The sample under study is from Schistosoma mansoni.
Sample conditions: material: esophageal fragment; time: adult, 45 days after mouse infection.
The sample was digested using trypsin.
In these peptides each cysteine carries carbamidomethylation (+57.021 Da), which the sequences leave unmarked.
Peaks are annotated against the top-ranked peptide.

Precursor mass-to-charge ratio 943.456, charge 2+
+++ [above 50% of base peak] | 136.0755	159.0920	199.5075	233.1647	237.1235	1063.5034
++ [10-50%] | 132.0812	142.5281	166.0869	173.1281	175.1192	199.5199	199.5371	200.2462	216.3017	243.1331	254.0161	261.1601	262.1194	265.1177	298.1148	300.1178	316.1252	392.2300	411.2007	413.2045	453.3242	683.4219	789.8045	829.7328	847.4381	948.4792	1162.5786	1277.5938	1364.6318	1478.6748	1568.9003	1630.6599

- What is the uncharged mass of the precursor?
  1884.897 Da, where the mass equals 2 times (m/z − 1.00728).

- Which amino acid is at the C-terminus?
  Arginine, R.

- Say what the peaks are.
  m/z 175.1192: y1
m/z 847.4381: y7
m/z 948.4792: y8
m/z 1063.5034: y9
m/z 1162.5786: y10
m/z 1277.5938: y11
m/z 1364.6318: y12
m/z 1478.6748: y13
m/z 261.1601: b2
m/z 233.1647: a2

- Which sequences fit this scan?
  FLFNSDVDTALEEVMR, almost certain

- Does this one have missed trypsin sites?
  No.

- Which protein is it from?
  Putative slit-robo rho gtpase activating protein (A0A3Q0KDP7), residues 1349 to 1364; the same sequence is also encoded elsewhere (other genes: 1).

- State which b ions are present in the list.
  b2.